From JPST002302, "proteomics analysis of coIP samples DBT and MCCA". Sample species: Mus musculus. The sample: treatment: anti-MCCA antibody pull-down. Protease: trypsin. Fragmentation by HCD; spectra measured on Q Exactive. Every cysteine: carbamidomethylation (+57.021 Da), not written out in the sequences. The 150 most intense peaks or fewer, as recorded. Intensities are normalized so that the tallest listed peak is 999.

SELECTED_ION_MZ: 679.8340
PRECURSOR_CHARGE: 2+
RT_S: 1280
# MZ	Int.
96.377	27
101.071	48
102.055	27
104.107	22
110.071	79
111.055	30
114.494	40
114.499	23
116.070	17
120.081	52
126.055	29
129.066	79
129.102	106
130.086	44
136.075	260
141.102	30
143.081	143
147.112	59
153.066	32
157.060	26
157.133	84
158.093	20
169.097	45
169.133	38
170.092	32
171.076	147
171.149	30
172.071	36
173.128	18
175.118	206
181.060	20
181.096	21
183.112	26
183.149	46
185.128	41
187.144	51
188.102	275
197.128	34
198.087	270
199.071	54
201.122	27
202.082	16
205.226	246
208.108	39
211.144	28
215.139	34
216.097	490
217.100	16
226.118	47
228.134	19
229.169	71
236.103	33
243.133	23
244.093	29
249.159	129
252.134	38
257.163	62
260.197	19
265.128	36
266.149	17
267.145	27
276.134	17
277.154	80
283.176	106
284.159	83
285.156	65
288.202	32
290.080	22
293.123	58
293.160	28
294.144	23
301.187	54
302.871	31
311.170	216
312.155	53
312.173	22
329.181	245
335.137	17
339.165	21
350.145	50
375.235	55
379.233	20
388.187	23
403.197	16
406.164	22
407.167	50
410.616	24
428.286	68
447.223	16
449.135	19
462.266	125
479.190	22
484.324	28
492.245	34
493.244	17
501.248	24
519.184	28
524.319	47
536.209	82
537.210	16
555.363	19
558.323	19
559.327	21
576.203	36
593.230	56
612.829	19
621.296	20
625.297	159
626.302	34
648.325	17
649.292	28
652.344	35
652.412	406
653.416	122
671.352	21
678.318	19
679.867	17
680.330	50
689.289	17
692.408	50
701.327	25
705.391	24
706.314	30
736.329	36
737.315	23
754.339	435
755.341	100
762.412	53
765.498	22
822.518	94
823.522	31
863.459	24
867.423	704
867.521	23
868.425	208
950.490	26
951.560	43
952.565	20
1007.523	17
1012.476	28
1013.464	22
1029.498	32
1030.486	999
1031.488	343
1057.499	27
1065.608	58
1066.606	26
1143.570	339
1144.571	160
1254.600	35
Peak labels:
175.12	y1 +R
288.20	y2 +L
375.24	y3 +S
462.27	y4 +S
625.30	y5 +M[Dioxidation]
754.34	y6 +E
867.42	y7 +L
1030.49	y8 +Y
1143.57	y9 +L
216.10	b2 +NT
329.18	b3 +L
492.25	b4 +Y
158.09	y1-NH3
736.33	y6-H2O
737.32	y6-NH3
1012.48	y8-H2O
1013.46	y8-NH3
198.09	b2-H2O
199.07	b2-NH3
311.17	b3-H2O
312.16	b3-NH3
188.10	a2
301.19	a3
173.13	int(SL-CO)
183.11	int(SL-H2O)
187.14	int(TL-CO)
197.13	int(TL-H2O)
201.12	int(SL)
215.14	int(TL)
243.13	int(LE)
249.16	int(LY-CO)
277.15	int(LY)
406.16	int(LEM[Dioxidation])
102.06	imm. E
136.08	imm. Y
217.10	b2 13C
312.17	b3-H2O 13C
493.24	b4 13C
626.30	y5 13C
755.34	y6 13C
868.43	y7 13C
1031.49	y8 13C
1144.57	y9 13C
Best hit: NTLYLEM[Dioxidation]SSLR, high, 90%
Modifications: dioxidation on M7
Error: -1.0 ppm
Intensity explained: 58%
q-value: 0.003
Neutral mass: 1357.653 Da
Order not fixed by the main ion series: N1-T2